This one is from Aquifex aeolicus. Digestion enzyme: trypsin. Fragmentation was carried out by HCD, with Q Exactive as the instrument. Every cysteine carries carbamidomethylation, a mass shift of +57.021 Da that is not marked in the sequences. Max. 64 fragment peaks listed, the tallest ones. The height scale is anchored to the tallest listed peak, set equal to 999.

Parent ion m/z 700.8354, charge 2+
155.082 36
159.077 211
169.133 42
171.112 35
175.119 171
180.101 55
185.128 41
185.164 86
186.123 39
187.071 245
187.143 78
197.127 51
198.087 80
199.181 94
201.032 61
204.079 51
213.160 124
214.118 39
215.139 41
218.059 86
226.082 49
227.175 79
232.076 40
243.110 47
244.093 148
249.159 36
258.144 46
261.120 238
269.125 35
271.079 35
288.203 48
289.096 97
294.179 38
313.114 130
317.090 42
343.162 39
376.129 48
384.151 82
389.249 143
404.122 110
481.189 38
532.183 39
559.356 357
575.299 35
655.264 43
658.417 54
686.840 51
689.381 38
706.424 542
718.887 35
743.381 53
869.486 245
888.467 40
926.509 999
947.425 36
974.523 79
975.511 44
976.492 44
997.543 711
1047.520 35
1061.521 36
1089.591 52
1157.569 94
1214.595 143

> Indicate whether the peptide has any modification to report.
The answer is no.

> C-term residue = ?
Arginine, i.e. R.

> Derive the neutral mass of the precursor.
M = (m/z − 1.00728) × 2 = 1399.656 Da.

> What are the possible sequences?
1) DAGCAGYFGLTLR, 0.99

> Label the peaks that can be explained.
159.077 -> a2, 171.112 -> int GL, 175.119 -> y1, 187.071 -> b2, 187.143 -> int LT-CO, 197.127 -> int LT-H2O, 204.079 -> int CA-CO, 215.139 -> int LT, 218.059 -> int GC, 226.082 -> b3-H2O, 232.076 -> int CA, 244.093 -> b3, 288.203 -> y2, 289.096 -> int AGC, 376.129 -> a4, 389.249 -> y3, 404.122 -> b4, 532.183 -> b6, 559.356 -> y5, 706.424 -> y6, 869.486 -> y7, 926.509 -> y8, 997.543 -> y9, 1157.569 -> y10, 1214.595 -> y11